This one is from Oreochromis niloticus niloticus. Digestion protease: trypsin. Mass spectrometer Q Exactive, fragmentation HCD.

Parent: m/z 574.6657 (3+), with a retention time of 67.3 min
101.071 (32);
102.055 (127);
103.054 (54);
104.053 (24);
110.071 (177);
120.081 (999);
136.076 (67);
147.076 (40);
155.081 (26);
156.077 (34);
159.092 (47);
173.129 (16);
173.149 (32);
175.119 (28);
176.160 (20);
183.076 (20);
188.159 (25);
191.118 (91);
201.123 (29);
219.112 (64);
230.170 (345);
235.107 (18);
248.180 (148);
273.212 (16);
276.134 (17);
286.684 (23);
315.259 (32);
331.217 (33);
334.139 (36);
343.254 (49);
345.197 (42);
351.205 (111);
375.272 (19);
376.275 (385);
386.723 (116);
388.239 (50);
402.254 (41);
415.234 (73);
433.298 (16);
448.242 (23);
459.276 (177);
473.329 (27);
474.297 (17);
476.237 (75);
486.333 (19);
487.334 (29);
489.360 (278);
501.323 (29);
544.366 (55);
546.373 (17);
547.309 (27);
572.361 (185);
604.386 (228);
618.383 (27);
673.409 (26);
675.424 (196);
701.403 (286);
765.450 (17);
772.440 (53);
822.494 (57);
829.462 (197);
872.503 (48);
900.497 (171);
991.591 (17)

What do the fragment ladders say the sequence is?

Taking the precursor at m/z 574.6657 with its charge of 3+, we get a neutral mass of 1720.975 Da.

With water plus a proton (19.018) as the starting point, the y ladder from the C-terminus reads:
y1 376.275: +357.257 = K(+229.16)
y2 489.360: +113.085 = L/I
y3 604.386: +115.026 = D
y4 675.424: +71.038 = A
y5 822.494: +147.070 = F
Going from the last y ion to the whole peptide (MH+): 899.49 = residues not identified by this step

Reading the b ions from the N-terminus, with a proton (1.007) as the start:
b1 331.217: +330.210 = T with the terminal +229.16
b2 402.254: +71.037 = A
b3 459.276: +57.022 = G
b4 572.361: +113.085 = L/I
b5 701.403: +129.042 = E
b6 772.440: +71.037 = A
b7 829.462: +57.022 = G
b8 900.497: +71.035 = A

Sequence matched: (tmt)-TAGIEAGAFADLK(tmt) (theoretical mass 1720.977 Da). The mass differences alone cannot distinguish L from I.

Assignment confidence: 0.99
Fragment matches:
376.28  y(1)+
489.36  y(2)+
604.39  y(3)+
675.42  y(4)+
822.49  y(5)+
331.22  b(1)+
402.25  b(2)+
459.28  b(3)+
572.36  b(4)+
701.40  b(5)+
772.44  b(6)+
829.46  b(7)+
900.50  b(8)+
544.37  a(4)+
673.41  a(5)+
872.50  a(8)+
191.12  int AF-CO
219.11  int AF
276.13  int GAF
334.14  int FAD
102.06  immonium E
120.08  immonium F
230.17  intact tag